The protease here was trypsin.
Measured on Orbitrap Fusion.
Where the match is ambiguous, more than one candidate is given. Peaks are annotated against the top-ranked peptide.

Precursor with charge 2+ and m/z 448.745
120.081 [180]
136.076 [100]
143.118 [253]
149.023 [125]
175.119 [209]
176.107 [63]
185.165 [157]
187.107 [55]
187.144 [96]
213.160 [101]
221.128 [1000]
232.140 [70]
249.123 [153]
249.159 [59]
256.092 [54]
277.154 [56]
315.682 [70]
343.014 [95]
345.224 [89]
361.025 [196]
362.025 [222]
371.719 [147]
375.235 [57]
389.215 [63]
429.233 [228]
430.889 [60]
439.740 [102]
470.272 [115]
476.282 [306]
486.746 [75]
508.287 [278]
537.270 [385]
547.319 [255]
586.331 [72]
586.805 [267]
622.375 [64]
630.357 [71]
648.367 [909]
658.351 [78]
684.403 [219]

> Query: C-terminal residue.
That is arginine (R).

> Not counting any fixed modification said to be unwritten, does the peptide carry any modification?
No.

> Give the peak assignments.
175.119 -> y_1 +R, 375.235 -> y_3 +SL, 476.282 -> y_4 +T, 547.319 -> y_5 +A, 648.367 -> y_6 +T, 249.123 -> b_2 +TF, 630.357 -> y_6-H2O, 315.682 -> y_6-H2O^2, 389.215 -> y_7-H2O^2, 221.128 -> a_2, 439.740 -> precursor-H2O^2, 120.081 -> imm F

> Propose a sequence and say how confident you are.
TFTATSLR
Probability correct: 99%
Other candidates: none

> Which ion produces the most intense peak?
m/z: 221.128 | Ion: a_2 | Description: the first 2 residues (TF), charge 1+, minus CO

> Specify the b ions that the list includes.
b2.